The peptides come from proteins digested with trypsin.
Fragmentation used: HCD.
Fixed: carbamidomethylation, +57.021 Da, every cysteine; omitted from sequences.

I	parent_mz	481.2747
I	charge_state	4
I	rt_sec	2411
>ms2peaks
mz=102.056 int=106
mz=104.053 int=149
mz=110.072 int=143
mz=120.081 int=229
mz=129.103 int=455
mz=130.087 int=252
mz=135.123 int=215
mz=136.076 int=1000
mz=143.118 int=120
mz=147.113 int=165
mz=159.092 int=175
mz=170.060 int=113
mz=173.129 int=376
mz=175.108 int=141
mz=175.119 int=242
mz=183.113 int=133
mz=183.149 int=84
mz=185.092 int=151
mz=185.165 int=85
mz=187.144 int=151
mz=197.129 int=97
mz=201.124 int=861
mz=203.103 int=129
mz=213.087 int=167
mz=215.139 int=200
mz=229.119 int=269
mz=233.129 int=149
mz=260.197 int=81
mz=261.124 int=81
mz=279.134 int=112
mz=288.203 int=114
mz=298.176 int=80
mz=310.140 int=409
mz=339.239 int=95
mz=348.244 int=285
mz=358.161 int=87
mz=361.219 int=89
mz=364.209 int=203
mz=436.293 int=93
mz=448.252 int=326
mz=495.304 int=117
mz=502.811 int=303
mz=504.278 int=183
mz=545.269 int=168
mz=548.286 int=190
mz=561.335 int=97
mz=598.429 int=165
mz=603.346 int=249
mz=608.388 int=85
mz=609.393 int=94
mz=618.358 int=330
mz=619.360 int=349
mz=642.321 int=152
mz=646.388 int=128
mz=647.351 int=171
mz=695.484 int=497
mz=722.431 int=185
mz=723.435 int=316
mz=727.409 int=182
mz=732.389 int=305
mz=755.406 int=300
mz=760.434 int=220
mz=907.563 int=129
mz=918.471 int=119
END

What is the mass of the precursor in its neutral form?
Subtract 1.00728 from the m/z and multiply the result by 4: 1921.070 Da.

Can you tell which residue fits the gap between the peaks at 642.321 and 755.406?
The gap comes to 113.085. The residue that fits is leucine or isoleucine (L/I), residue mass 113.084.

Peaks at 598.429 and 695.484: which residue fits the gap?
Gap: 97.055 | Match: proline (P) | Residue mass: 97.053

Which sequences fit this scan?
TTARDPIYPPDPPIKLK (very strong)

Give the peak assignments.
m/z 136.076: imm(Y)
m/z 695.484: y6
m/z 129.103: y1-18
m/z 310.140: internal PPD
m/z 502.811: y9^2
m/z 755.406: b7
m/z 348.244: y6^2
m/z 130.087: y1-17
m/z 727.409: a7
m/z 545.269: b5
m/z 147.113: y1
m/z 598.429: y5
m/z 642.321: b6
m/z 185.092: b2-18
m/z 175.108: a2
m/z 203.103: b2
m/z 907.563: y8
m/z 918.471: b8
m/z 339.239: internal PIK
m/z 436.293: internal PPIK
m/z 260.197: y2